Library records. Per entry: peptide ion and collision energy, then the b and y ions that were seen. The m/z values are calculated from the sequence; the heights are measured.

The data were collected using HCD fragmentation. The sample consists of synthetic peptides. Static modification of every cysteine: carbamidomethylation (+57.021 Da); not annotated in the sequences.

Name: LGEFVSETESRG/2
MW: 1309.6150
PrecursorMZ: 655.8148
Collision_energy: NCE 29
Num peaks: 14
171.113 170 b2
300.155 340 b3
319.172 90 y3
447.224 180 b4
448.215 80 y4
506.241 20 y9²⁺
546.292 80 b5
549.263 180 y5
678.305 150 y6
765.337 999 y7
864.406 380 y8
1011.474 210 y9
1140.517 30 y10
1197.538 100 y11

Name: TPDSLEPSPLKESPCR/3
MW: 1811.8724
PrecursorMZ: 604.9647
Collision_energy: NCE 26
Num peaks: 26
175.119 31 y1
199.108 172 b2
314.135 94 b3
388.690 78 y6²⁺
401.167 78 b4
432.202 62 y3
493.758 265 y8²⁺
514.251 62 b5
519.234 140 y4
537.274 47 y9²⁺
585.800 796 y10²⁺
643.293 187 b6
647.830 31 b12²⁺
648.277 250 y5
650.322 296 y11²⁺
691.346 16 b13²⁺
706.864 281 y12²⁺
750.380 546 y13²⁺
776.372 125 y6
807.893 999 y14²⁺
827.378 78 b8
856.420 203 y15²⁺
889.456 31 y7
986.509 62 y8
1037.515 62 b10
1170.594 62 y10

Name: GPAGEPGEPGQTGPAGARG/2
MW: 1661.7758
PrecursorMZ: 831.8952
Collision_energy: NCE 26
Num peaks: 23
155.081 70 b2
226.119 110 b3
283.140 70 b4
360.199 60 y4
412.183 669 b5
484.749 70 y11²⁺
509.235 70 b6
528.289 30 y6
566.257 50 b7
585.310 90 y7
626.307 899 y14²⁺
686.358 100 y8
695.299 519 b8
719.339 80 y16²⁺
794.379 40 b18²⁺
803.384 40 y18²⁺
871.438 40 y10
968.491 829 y11
977.432 30 b11
1097.533 30 y12
1135.501 30 b13
1154.555 70 y13
1251.608 999 y14

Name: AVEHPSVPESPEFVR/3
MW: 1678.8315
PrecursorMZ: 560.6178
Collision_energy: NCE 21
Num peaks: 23
171.113 30 b2
175.119 10 y1
311.153 10 b6²⁺
324.179 869 y5²⁺
360.687 30 b7²⁺
367.695 340 y6²⁺
409.214 110 b8²⁺
421.256 50 y3
437.214 40 b4
473.735 160 b9²⁺
480.743 999 y8²⁺
517.251 200 b10²⁺
550.298 60 y4
621.299 30 b6
622.320 20 y11²⁺
647.351 400 y5
720.367 490 b7
734.383 190 y6
755.370 40 y13²⁺
863.426 50 y7
946.463 130 b9
960.479 40 y8
1033.495 120 b10